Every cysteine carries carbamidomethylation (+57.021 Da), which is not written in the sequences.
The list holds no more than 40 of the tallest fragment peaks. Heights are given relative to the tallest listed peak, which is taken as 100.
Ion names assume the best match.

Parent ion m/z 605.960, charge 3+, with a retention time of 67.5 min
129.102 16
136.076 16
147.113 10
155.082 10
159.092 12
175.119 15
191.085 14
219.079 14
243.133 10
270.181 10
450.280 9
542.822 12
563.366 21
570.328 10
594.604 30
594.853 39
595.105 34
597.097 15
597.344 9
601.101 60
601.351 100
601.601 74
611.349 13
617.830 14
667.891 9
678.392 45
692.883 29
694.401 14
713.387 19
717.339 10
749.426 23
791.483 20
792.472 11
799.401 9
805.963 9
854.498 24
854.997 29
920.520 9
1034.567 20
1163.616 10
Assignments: 678.392 = y5, 563.366 = y4, 791.483 = y6, 1034.567 = y8, 129.102 = y1-18, 219.079 = b2, 617.830 = y10^2, 191.085 = a2, 1163.616 = y9, 147.113 = y1, 155.082 = b2-64, 450.280 = y3, 920.520 = y7, 799.401 = y13^2
Sequences that fit:
#1 M(ox)ATDFAENELDLFRK	firm
Modified residues: oxidation on M1
Calculated mass: 1814.8509 Da
Source protein: Non-structural maintenance of chromosomes element 1 homolog (NSMCE1, Q8WV22)
Protein's organism: Homo sapiens
Precursor neutral mass: 1814.858 Da

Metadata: The sample was obtained from Homo sapiens. Sample details: strain: U2OS; treatment: hydroxyurea; time: 24 h; extract: His10-SUMO-2 conjugate purification (denaturing). The digesting enzyme was trypsin. The data were collected using HCD fragmentation.